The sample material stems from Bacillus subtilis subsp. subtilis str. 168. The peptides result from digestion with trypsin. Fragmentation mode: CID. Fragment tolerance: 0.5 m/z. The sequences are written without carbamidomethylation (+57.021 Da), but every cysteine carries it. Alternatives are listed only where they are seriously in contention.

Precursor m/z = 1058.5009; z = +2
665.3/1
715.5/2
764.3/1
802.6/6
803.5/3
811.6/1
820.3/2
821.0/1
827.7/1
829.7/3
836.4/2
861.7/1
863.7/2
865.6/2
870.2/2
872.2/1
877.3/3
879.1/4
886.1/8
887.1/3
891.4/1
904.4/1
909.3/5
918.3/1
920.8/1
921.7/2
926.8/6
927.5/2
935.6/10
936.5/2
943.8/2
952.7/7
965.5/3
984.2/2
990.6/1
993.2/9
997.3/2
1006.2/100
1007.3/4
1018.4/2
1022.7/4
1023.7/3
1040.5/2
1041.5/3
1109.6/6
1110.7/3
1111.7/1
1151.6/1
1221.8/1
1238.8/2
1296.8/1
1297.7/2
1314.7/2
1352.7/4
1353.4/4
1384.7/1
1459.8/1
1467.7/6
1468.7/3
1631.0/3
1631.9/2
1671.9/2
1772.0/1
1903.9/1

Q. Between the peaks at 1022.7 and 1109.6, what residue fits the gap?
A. Observed difference: 86.9. Matching residue: serine (S). Residue mass: 87.0.

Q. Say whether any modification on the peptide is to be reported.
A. No.

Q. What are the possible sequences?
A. VISWYDNESGYSNRVVDL (very strong)

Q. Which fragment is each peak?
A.
y6 715.5
y7 802.6
y7 13C 803.5
b16^2+ 935.6
y16^2+ 952.7
y8 965.5
b17^2+ 993.2
y9 1022.7
y9 13C 1023.7
y10 1109.6
y10 13C 1110.7
b10 1151.6
b11-NH3 1297.7
y12 1352.7
y13 1467.7
y13 13C 1468.7
y14 1631.0
y14 13C 1631.9

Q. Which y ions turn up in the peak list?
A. y6, y7, y8, y9, y10, y12, y13, y14 and y16.